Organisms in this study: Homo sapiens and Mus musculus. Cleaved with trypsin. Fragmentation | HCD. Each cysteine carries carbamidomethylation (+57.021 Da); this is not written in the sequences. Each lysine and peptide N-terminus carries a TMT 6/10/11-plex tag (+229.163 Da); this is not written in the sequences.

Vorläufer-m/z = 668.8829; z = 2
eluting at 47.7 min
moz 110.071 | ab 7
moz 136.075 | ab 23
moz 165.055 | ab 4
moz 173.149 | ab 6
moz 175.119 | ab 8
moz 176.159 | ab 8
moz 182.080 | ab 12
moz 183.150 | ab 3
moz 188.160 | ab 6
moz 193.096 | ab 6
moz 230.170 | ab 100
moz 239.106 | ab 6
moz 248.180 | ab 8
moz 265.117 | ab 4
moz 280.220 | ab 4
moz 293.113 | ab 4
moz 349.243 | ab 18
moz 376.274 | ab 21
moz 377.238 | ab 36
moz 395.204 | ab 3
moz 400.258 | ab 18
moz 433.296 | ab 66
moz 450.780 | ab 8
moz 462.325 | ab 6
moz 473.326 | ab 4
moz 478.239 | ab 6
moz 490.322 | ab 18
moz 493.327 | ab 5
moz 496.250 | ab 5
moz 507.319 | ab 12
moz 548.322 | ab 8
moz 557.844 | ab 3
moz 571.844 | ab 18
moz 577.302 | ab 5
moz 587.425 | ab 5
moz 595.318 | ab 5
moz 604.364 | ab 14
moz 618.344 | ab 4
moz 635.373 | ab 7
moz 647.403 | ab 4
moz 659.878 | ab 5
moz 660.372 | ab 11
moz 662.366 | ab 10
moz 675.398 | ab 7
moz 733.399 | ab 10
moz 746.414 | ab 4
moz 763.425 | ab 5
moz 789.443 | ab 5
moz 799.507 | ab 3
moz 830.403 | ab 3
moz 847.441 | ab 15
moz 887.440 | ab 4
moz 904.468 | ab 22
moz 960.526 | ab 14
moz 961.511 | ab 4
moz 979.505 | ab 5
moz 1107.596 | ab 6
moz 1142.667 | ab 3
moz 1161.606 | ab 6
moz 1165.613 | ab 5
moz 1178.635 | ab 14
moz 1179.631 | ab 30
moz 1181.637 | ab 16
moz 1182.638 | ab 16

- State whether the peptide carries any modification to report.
  The answer is no.

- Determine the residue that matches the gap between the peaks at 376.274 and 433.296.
  With a residue mass of 57.021, glycine (G) matches the gap of 57.022.

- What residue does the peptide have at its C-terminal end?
  Residue: lysine (K).

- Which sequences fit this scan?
  FLNANDGK
ID confidence: almost certain

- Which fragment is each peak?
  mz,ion
230.170,intact tag
349.243,a1
376.274,y1
377.238,b1
433.296,y2
462.325,a2
490.322,b2
548.322,y3
604.364,b3
647.403,a4
659.878,parent-H2O^2
660.372,parent-NH3^2
662.366,y4
675.398,b4
733.399,y5
789.443,b5
847.441,y6
887.440,b6-NH3
904.468,b6
960.526,y7

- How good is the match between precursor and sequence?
  The calculated m/z comes out at 668.8849, for an error of -3.0 ppm.

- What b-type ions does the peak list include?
  b1, b2, b3, b4, b5 and b6.

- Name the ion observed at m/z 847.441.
  The ion y6 gives the peak at m/z 847.441; it corresponds to the last 6 residues (NANDGK), charge 1+.

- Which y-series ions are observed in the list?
  y1, y2, y3, y4, y5, y6 and y7.